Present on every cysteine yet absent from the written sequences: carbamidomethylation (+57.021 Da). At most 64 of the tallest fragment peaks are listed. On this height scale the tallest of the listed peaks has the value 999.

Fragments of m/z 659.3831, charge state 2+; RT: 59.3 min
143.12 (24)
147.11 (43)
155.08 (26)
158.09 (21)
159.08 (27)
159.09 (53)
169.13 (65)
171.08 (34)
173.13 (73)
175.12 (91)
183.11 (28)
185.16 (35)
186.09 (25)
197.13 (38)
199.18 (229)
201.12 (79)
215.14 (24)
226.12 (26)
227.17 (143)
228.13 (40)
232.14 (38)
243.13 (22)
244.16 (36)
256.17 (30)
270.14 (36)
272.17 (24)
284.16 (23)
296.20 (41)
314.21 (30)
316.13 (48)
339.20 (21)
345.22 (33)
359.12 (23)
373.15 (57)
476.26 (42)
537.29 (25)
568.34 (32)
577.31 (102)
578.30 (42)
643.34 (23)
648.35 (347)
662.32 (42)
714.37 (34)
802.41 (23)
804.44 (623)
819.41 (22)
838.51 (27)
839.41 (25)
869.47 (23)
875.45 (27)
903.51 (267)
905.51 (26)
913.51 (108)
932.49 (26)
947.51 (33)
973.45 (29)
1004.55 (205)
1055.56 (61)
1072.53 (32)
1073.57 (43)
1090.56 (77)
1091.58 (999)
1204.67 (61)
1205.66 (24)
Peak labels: y1 +R (175.12) | y2 +G (232.14) | y3 +L (345.22) | y4 +M (476.26) | y5 +T (577.31) | y6 +A (648.35) | y7 +K[+27.9949] (804.44) | y8 +V (903.51) | y9 +T (1004.55) | y10 +S (1091.58) | y11 +L (1204.67) | b2 +IL (227.17) | b3 +S (314.21) | y1-NH3 (158.09) | y10-H2O (1073.57) | y10-H2O(2+) (537.29) | b3-H2O (296.20) | a2 (199.18) | int LS-CO (173.13) | int LS-H2O (183.11) | int LS (201.12) | int K[+27.9949]A (228.13) | int VK[+27.9949] (256.17)
Possible peptides:
1) ILSTVK[+27.9949]ATMLGR (0.90)
PTMs: formylation on K6
Elemental formula: C57H104N16O17S
Backbone bonds with an ion: 11 of 11
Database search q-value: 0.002
Source protein: Vinculin (VCL, P18206)
Protein positions: 1065-1076
Protein's organism: Homo sapiens
Neutral mass: 1316.752 Da

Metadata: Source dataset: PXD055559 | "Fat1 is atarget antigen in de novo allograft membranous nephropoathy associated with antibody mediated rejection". The specimen is from Homo sapiens. The sample: material: kidney allograft glomeruli (laser-microdissected, FFPE). Digestion: trypsin. Instrument = Q Exactive.